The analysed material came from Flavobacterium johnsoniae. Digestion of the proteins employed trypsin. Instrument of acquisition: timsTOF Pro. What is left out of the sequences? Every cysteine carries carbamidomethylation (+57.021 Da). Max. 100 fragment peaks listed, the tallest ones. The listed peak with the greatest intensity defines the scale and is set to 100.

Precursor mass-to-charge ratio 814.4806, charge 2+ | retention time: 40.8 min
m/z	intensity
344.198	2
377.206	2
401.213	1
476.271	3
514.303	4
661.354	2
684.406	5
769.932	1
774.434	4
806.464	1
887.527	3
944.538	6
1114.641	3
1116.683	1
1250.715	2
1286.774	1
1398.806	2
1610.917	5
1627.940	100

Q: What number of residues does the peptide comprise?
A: 16 residues in total.

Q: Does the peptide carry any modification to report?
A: No, none to report.

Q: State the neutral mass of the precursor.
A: By the relation M = (m/z − 1.00728) × 2, M is 1626.947 Da.

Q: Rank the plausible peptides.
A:
1. TKNGLGIGILNAVTEK, probability 90%

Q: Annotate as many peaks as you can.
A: {"377.206": "y3", "476.271": "y4", "661.354": "y6", "774.434": "y7", "887.527": "y8", "944.538": "y9", "1114.641": "y11", "1398.806": "y14", "344.198": "b3", "401.213": "b4", "514.303": "b5", "684.406": "b7", "1627.940": "prec"}